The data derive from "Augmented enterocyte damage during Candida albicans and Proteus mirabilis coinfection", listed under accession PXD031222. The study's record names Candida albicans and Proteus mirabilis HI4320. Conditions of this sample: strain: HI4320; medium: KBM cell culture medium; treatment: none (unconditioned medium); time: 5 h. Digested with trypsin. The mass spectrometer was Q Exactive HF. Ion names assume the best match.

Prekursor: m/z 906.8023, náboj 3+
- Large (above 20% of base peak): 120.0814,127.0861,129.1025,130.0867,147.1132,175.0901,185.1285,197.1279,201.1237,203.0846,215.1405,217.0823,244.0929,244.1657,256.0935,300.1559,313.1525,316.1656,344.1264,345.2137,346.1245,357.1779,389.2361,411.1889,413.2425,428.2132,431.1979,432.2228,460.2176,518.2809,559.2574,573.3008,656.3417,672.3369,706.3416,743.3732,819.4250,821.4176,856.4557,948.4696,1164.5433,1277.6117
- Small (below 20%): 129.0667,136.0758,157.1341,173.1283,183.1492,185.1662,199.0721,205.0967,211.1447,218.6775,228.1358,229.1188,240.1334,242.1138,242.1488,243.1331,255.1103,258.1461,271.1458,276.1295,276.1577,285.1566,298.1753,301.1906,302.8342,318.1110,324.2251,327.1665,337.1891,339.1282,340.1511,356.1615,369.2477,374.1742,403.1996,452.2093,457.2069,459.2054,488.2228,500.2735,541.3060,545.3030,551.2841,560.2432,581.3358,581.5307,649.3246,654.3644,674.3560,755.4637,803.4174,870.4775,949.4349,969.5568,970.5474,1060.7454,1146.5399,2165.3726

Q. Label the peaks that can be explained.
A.
- y1-H2O+, 129.1025
- y1-NH3+, 130.0867
- y1+, 147.1132
- a2+, 175.0901
- b2+, 203.0846
- y2-H2O+, 258.1461
- y2+, 276.1577
- internal DIA, 300.1559
- b3+, 316.1656
- internal GME, 318.1110
- internal SEE, 346.1245
- internal MEL-H2O, 356.1615
- internal LQD, 357.1779
- internal MEL, 374.1742
- y3+, 389.2361
- internal QDIA, 428.2132
- internal EIGM, 431.1979
- internal ISEE, 459.2054
- y4-H2O+, 500.2735
- y4+, 518.2809
- b5+, 559.2574
- y5+, 649.3246
- b6+, 672.3369
- y6+, 706.3416
- b7+, 743.3732
- y7+, 819.4250
- b8+, 856.4557
- y8+, 948.4696
- b9+, 969.5568
- y10-H2O+, 1146.5399
- y10+, 1164.5433
- y11+, 1277.6117

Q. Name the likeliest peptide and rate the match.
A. AMLQDIAILTNGTVISEEIGMELEK
Posterior probability: 0.99

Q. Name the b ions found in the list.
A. b2, b3, b5, b6, b7, b8 and b9.

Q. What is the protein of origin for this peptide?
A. Chaperonin GroEL (groEL, B4EXE2, Proteus mirabilis), residues 287 to 311.

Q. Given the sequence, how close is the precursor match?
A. We calculate m/z 906.8028, so the error is -0.6 ppm.